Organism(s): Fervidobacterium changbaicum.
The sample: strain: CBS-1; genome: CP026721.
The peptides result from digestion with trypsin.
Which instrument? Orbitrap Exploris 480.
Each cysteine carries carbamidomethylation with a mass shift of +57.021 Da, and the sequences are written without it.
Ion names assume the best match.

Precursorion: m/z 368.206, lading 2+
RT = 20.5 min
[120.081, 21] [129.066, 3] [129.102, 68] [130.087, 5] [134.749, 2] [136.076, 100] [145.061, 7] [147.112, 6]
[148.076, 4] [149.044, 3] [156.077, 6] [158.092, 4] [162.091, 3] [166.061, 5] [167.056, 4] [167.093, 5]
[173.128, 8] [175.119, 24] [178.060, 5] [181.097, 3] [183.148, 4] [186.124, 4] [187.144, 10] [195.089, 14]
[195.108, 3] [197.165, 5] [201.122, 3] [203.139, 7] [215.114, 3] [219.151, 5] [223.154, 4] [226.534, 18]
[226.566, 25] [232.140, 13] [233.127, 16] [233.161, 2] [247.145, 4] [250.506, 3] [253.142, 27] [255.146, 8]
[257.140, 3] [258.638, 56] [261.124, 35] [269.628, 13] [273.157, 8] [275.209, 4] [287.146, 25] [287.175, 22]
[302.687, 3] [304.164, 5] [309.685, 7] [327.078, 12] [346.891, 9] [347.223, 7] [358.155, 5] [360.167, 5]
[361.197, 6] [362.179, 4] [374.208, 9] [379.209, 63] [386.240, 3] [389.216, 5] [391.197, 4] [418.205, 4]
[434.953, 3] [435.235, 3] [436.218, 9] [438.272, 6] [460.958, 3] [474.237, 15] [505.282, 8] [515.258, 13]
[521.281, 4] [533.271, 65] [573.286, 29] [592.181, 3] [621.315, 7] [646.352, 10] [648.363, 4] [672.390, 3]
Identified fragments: 136.08 [imm(Y)]; 533.27 [b5+]; 515.26 [b5-H2O+]; 646.35 [b6+]; 374.21 [internal-PYI]; 273.16 [b3+]; 255.15 [b3-H2O+]; 145.06 [b2+]; 203.14 [y2+]; 389.22 [internal-KPY]; 648.36 [y6+]
Match: SGKPYIA, 0.85
Modified residues: none
Molecular formula: C34H54N8O10
Monoisotopic mass: 734.3963 Da
Backbone bonds with an ion: 5 of 6
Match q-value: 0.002
From protein: Sugar ABC transporter substrate-binding protein (CBS1_03595, A0ABX5QR18)
Position in protein: 209-215
Order not shown by the fragments: P4-Y5